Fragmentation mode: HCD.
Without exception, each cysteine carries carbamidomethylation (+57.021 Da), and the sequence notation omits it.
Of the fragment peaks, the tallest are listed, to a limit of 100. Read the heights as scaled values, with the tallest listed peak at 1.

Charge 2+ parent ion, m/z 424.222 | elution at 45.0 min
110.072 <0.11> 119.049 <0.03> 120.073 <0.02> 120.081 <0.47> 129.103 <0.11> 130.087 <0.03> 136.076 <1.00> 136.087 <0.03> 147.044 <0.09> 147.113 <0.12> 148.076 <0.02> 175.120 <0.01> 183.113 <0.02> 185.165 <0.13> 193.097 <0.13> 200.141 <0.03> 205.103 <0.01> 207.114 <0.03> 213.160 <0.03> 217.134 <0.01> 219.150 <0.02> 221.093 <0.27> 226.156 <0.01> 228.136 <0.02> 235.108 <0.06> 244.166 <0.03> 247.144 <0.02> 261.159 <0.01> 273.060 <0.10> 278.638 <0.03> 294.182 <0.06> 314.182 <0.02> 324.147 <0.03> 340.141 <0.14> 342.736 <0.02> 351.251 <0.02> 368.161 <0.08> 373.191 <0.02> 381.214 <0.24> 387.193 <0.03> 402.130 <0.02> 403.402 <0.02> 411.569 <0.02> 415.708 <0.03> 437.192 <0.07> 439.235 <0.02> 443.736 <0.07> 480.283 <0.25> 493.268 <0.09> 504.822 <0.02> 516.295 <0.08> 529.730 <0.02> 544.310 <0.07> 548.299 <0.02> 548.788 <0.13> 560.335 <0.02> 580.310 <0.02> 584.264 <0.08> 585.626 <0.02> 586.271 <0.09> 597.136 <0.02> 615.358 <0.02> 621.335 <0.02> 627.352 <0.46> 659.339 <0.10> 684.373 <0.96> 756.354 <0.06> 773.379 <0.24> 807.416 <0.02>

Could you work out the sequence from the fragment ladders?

The precursor has m/z 424.222 and charge 2+, which gives a neutral mass of 846.429 Da.

From the C-terminus, the y series, with water plus one proton (19.018) as its origin:
y1 147.113: +128.095 = K
y2 294.182: +147.069 = F
y3 381.214: +87.032 = S
y4 480.283: +99.069 = V
y5 627.352: +147.069 = F
y6 684.373: +57.021 = G
Step from the final y ion to the whole peptide (MH+): 163.06 = Y

b series from the N-terminal end, starting value H+ (1.007):
b2 221.093: +220.086 = a gap consistent with G + Y
b3 368.161: +147.068 = F

Calculated mass 846.428 Da; matched peptide YGFVSFK.

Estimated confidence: 0.99
Assigned peaks: 120.081 is F immonium; 129.103 is y(1)-H2O; 130.087 is y(1)-NH3; 136.076 is Y immonium; 147.113 is y(1); 193.097 is a(2); 207.114 is int. SF-CO; 219.150 is int. FV-CO; 221.093 is b(2); 235.108 is int. SF; 247.144 is int. FV; 294.182 is y(2); 314.182 is y(5) 2+; 368.161 is b(3); 381.214 is y(3); 415.708 is prec-NH3 2+; 480.283 is y(4); 627.352 is y(5); 684.373 is y(6)